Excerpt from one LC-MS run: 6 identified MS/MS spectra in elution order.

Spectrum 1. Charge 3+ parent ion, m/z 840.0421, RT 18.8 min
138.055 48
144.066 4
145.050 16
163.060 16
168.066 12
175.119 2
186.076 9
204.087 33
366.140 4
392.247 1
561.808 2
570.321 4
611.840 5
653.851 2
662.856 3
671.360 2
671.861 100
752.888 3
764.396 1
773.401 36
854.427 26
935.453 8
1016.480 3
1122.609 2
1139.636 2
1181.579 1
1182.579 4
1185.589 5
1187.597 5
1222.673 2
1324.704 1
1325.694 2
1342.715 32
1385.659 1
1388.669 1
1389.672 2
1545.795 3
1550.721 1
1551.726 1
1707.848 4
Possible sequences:
* [TMTpro]-SLSN[Glycan:HexNAc2Hex6]STAR - 0.90
Share of listed intensity explained: 81%
Bond coverage: 2 of 7
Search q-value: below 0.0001
Source protein: Serpin H1 (SERPINH1, P50454)
Organism: Homo sapiens
Peak labels: 138.055: HexNAc fragment | 144.066: HexNAc fragment | 168.066: HexNAc-2H2O | 175.119: y1 | 186.076: HexNAc-H2O | 204.087: HexNAc | 366.140: HexHexNAc | 392.247: b1 | 570.321: Y0++ | 671.861: Y1++ | 773.401: Y2++ | 854.427: Y3++ | 935.453: Y4++ | 1016.480: Y5++ | 1139.636: Y0 | 1342.715: Y1 | 1545.795: Y2 | 1707.848: Y3

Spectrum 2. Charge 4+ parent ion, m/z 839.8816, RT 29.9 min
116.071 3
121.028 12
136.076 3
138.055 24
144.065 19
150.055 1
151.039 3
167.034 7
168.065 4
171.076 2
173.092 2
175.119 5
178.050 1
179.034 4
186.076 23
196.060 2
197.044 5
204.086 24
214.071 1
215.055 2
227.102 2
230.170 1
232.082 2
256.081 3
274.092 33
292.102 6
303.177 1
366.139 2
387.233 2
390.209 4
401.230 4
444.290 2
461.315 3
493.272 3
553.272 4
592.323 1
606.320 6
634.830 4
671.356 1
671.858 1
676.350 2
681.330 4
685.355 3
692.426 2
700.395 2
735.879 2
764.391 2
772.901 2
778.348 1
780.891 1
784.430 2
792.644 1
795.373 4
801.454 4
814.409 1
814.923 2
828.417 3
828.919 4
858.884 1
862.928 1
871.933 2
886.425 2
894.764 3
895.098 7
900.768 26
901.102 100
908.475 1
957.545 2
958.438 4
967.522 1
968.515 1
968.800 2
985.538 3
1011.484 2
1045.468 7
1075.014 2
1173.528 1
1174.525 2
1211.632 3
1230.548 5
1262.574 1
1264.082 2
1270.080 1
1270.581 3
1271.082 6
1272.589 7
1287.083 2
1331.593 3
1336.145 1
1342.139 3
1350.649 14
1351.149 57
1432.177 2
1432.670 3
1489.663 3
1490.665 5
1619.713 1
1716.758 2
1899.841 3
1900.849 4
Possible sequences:
* [TMTpro]-RPGGEPSPEGTTGQSYNQYSQR plus O-linked sugar of composition HexNAc1Hex1NeuAc1 (+656.228 Da), site not determined - 0.90
Peak labels: 136.076: immonium Y | 138.055: HexNAc fragment | 144.065: HexNAc fragment | 168.065: HexNAc-2H2O | 175.119: y1 | 186.076: HexNAc-H2O | 204.086: HexNAc | 227.102: internal EP | 274.092: NeuAc-H2O | 292.102: NeuAc | 303.177: y2 | 366.139: HexHexNAc | 390.209: y3 | 401.230: b5++ | 461.315: b1 | 493.272: b7++ | 553.272: y4 | 606.320: b9++ | 634.830: b10++ | 676.350: b11-H2O++ | 681.330: y5 | 685.355: b11++ | 735.879: b12++ | 764.391: b13++ | 778.348: y6-NH3 | 784.430: b5-NH3 | 795.373: y6 | 801.454: b5 | 828.417: b14++ | 828.919: b14++ 13C | 862.928: b15-H2O++ | 871.933: b15++ | 900.768: Y0+++ | 957.545: a7 | 958.438: y7 | 967.522: b7-H2O | 968.515: b7-NH3 | 985.538: b7 | 1045.468: y8 | 1173.528: y9 | 1174.525: y9 13C | 1211.632: b9 | 1230.548: y10 | 1331.593: y11 | 1350.649: Y0++ | 1489.663: y13 | 1490.665: y13 13C | 1899.841: y17 | 1900.849: y17 13C

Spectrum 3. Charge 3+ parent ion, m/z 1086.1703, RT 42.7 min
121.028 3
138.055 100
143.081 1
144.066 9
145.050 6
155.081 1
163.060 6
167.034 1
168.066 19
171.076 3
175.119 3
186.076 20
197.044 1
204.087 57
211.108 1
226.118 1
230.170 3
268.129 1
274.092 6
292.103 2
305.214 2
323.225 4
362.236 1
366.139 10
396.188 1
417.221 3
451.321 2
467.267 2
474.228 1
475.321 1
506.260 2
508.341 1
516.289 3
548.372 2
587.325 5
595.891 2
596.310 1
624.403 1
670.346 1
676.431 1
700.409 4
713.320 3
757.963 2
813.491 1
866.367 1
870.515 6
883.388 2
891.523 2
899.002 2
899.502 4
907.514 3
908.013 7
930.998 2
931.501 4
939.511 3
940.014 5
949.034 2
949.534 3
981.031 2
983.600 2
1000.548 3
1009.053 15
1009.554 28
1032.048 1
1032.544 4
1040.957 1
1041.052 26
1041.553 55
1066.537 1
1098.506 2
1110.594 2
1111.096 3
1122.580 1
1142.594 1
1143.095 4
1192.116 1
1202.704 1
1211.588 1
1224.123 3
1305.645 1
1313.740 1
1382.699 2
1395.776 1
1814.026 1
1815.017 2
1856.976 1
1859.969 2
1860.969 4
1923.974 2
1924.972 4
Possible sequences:
* [TMTpro]-NM[Oxidation]SNQLGLLAVNQR carrying about 1378 Da of N-glycan of unsettled composition - 0.90
Peak labels: 138.055: HexNAc fragment | 144.066: HexNAc fragment | 168.066: HexNAc-2H2O | 175.119: y1 | 186.076: HexNAc-H2O | 204.087: HexNAc | 305.214: whole tag | 366.139: HexHexNAc | 417.221: y3 | 516.289: y4 | 587.325: y5 | 700.409: y6 | 813.491: y7 | 870.515: y8 | 939.511: Y0++ | 940.014: Y0++ 13C | 983.600: y9 | 1041.052: Y1++ | 1041.553: Y1++ 13C | 1142.594: Y2++ | 1143.095: Y2++ 13C | 1395.776: y13-CH4SO

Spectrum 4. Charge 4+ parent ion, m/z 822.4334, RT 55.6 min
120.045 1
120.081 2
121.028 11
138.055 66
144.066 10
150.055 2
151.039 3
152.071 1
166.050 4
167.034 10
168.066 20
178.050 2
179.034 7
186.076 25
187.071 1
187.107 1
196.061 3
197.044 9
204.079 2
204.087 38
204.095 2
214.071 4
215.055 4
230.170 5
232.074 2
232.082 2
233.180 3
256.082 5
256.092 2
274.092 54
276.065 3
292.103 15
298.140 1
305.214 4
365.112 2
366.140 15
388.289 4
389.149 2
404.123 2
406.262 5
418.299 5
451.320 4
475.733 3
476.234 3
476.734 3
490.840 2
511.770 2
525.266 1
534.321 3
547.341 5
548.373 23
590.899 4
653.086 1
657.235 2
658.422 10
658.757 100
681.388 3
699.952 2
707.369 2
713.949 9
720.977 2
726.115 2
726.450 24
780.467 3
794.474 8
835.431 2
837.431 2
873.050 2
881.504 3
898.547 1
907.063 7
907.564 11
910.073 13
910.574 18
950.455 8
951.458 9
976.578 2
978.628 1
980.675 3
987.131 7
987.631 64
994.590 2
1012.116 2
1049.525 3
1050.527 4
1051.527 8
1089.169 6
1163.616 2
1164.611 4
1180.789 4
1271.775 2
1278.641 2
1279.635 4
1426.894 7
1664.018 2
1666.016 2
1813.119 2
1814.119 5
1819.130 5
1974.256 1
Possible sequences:
* [TMTpro]-TQFISLK[TMTpro]PK[TMTpro] with O-linked sugar of composition HexNAc2Hex2NeuAc2 (+1312.455 Da); the site is not settled - 0.90
Peak labels: 120.081: immonium F | 138.055: HexNAc fragment | 144.066: HexNAc fragment | 168.066: HexNAc-2H2O | 186.076: HexNAc-H2O | 204.087: HexNAc | 274.092: NeuAc-H2O | 292.103: NeuAc | 305.214: whole tag | 366.140: HexHexNAc | 406.262: b1 | 451.320: y1 | 490.840: y3++ | 534.321: b2 | 548.373: y2 | 590.899: y5++ | 657.235: HexHexNAcNeuAc | 658.757: Y0+++ | 681.388: b3 | 713.949: b7++ | 720.977: y7++ | 726.450: Y1+++ | 794.474: b4 | 881.504: b5 | 976.578: b6-H2O | 980.675: y3 | 987.631: Y0++ | 994.590: b6 | 1089.169: Y1++ | 1180.789: y5 | 1426.894: b7 | 1974.256: Y0

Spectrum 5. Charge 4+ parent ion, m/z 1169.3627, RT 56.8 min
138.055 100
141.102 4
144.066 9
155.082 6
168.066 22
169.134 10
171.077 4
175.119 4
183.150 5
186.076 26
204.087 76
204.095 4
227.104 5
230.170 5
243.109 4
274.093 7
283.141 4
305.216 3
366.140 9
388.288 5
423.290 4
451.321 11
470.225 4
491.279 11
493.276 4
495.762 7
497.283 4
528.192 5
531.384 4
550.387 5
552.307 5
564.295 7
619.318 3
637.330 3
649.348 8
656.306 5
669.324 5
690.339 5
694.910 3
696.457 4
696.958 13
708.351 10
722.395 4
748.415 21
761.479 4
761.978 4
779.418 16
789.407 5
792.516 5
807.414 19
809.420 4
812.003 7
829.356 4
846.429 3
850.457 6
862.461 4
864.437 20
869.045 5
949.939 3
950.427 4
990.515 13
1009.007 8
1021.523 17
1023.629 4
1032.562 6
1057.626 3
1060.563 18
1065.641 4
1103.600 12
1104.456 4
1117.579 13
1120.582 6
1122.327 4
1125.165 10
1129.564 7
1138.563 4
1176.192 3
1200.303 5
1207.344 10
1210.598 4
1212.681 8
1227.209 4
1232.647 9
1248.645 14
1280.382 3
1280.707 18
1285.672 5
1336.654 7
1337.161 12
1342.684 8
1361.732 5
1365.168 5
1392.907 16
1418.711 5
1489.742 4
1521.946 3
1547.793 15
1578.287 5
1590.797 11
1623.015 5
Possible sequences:
* [TMTpro]-ADGTVNQIEGEATPVNLTEPAK[TMTpro]LEVK[TMTpro], glycosylated (about 1038 Da of glycan, composition uncertain) - 0.90
Peak labels: 138.055: HexNAc fragment | 144.066: HexNAc fragment | 168.066: HexNAc-2H2O | 186.076: HexNAc-H2O | 204.087: HexNAc | 227.104: internal EP | 243.109: internal NQ | 305.216: whole tag | 366.140: HexHexNAc | 451.321: y1 | 491.279: b2 | 528.192: Hex2HexNAc | 550.387: y2 | 649.348: b4 | 696.958: y7++ | 748.415: b5 | 761.479: y8++ | 761.978: y8++ 13C | 792.516: y4 | 812.003: y9++ | 862.461: b6 | 990.515: b7 | 1023.629: y13++ | 1065.641: y14-NH3++ | 1103.600: b8 | 1212.681: Y0+++ | 1232.647: b9 | 1280.382: Y1+++ | 1392.907: y7 | 1418.711: b11 | 1489.742: b12 | 1521.946: y8 | 1590.797: b13

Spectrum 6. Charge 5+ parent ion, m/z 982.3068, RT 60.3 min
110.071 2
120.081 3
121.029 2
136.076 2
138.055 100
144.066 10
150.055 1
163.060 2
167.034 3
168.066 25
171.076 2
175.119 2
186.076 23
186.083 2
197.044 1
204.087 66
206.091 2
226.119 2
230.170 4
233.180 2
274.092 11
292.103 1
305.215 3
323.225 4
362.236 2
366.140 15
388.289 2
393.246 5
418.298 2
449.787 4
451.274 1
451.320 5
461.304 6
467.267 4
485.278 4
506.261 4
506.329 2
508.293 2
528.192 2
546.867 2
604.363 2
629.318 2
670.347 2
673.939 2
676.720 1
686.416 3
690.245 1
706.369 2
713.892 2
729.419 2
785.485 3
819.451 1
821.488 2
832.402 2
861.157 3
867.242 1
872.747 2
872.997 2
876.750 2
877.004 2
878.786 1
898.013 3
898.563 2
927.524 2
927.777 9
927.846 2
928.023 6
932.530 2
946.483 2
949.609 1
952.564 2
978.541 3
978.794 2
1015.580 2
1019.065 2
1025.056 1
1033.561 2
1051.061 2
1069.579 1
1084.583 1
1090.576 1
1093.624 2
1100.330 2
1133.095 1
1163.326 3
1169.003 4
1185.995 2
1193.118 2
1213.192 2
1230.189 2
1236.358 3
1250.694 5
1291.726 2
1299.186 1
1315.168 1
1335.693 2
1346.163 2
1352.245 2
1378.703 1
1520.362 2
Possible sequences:
* [TMTpro]-GVPQVLIVITDGESHDADK[TMTpro]LNATAK[TMTpro] carrying about 1404 Da of N-glycan of unsettled composition - 0.90
Peak labels: 110.071: immonium H | 138.055: HexNAc fragment | 144.066: HexNAc fragment | 168.066: HexNAc-2H2O | 186.076: HexNAc-H2O | 204.087: HexNAc | 226.119: internal PQ | 305.215: whole tag | 362.236: b1 | 366.140: HexHexNAc | 451.320: y1 | 461.304: b2 | 528.192: Hex2HexNAc | 686.416: b4 | 785.485: b5 | 876.750: Y0++++ | 877.004: Y0++++ 13C | 898.563: b6 | 927.524: Y1++++ | 1090.576: y15++ | 1236.358: Y1+++

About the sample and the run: Source species: Homo sapiens. Cleaved with trypsin. For these measurements the instrument was Orbitrap Ascend and fragmentation was done by HCD.